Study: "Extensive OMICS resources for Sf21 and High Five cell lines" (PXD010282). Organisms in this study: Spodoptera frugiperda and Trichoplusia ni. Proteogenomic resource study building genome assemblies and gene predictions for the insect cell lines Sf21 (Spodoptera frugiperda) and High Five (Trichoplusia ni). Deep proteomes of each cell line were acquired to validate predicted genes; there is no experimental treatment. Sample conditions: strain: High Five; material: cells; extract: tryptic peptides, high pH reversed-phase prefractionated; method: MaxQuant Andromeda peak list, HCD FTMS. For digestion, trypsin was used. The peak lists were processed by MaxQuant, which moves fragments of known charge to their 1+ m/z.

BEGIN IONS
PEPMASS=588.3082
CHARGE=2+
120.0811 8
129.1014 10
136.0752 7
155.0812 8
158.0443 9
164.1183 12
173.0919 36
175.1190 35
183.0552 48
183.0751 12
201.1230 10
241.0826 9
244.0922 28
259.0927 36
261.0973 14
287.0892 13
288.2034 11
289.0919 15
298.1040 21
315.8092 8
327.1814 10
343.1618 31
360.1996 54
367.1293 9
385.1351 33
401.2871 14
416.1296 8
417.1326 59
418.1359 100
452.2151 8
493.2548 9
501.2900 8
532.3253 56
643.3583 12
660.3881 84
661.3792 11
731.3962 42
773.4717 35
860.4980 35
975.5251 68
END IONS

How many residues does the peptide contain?
10 amino acid residues.

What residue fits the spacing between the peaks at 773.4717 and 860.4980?
The residue mass of serine (S) is 87.0320, which matches the gap of 87.0263.

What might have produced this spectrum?
EADSLQMLLR
Probability correct: 99%

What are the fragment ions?
173.0919 [a2] | 175.1190 [y1] | 183.0751 [b2-H2O] | 201.1230 [int(SL)] | 288.2034 [y2] | 298.1040 [b3-H2O] | 385.1351 [b4-H2O] | 401.2871 [y3] | 532.3253 [y4] | 643.3583 [y5-NH3] | 660.3881 [y5] | 773.4717 [y6] | 860.4980 [y7] | 975.5251 [y8]

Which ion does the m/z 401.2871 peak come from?
The ion observed at m/z 401.2871 is y3. It represents the last 3 residues (LLR), charge 1+.

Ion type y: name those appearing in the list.
y1, y2, y3, y4, y5, y6, y7 and y8.

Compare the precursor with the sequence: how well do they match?
Expected m/z 588.3081; deviation +0.2 ppm.